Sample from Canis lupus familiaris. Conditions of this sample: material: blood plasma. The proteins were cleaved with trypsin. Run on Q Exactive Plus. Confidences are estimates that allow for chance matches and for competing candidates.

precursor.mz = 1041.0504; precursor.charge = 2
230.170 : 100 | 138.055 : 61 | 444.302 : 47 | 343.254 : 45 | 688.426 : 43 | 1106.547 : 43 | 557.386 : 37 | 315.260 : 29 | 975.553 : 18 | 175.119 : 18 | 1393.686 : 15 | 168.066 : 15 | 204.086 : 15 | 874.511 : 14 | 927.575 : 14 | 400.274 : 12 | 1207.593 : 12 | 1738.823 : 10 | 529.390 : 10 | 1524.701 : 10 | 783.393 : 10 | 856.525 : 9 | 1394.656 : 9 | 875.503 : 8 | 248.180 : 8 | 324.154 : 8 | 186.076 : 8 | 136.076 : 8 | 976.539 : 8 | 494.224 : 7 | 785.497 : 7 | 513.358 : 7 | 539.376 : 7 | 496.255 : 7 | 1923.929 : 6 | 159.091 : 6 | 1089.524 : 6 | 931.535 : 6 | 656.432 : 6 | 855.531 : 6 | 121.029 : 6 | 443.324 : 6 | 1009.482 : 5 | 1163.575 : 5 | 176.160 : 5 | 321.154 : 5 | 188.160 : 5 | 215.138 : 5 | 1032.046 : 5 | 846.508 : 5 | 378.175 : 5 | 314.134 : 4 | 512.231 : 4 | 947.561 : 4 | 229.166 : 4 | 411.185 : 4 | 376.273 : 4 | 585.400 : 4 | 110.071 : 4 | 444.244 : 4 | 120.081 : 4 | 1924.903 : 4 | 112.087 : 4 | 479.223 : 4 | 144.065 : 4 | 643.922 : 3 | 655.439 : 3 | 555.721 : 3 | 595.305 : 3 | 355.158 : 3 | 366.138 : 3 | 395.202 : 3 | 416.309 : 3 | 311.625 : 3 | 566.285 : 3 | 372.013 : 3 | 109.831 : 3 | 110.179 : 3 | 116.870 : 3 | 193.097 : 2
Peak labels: y1 +R 175.119; y3 +GY 395.202; y4 +T 496.255; y7 +STV 783.393; y9 +PE 1009.482; y10 +P 1106.547; y11 +T 1207.593; y12 +W 1393.686; y13 +M 1524.701; y15 +TI 1738.823; b1 +(+229.16)-I 343.254; b2 +T 444.302; b3 +I 557.386; b4 +M 688.426; b5 +W 874.511; b6 +T 975.553; y2-NH3 321.154; y3-NH3 378.175; y4-NH3 479.223; y10-NH3 1089.524; y11-H2O++ 595.305; b3-H2O 539.376; a1 315.260; a2 416.309; a3 529.390; a5 846.508; a6 947.561; p-H2O++ 1032.046; internal-TI 215.138; internal-PES 314.134; internal-PPE 324.154; internal-PPES 411.185; internal-PPEST 512.231; imm(R-NH3) 112.087; imm(Y) 136.076; imm(W) 159.091; tag ion 230.170
Candidates, best first: {"(+229.16)-ITIMWTPPESTVTGYR": "99%"}
Modifications: a TMT 6/10/11-plex tag on the N-terminus
Molecular formula: C92[13C]4H150N21[15N]O27S
Monoisotopic mass: 2080.0866 Da
Matched intensity: 65%
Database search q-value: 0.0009
Residues whose order the peaks leave open: P8-E9, S10-V12, G14-Y15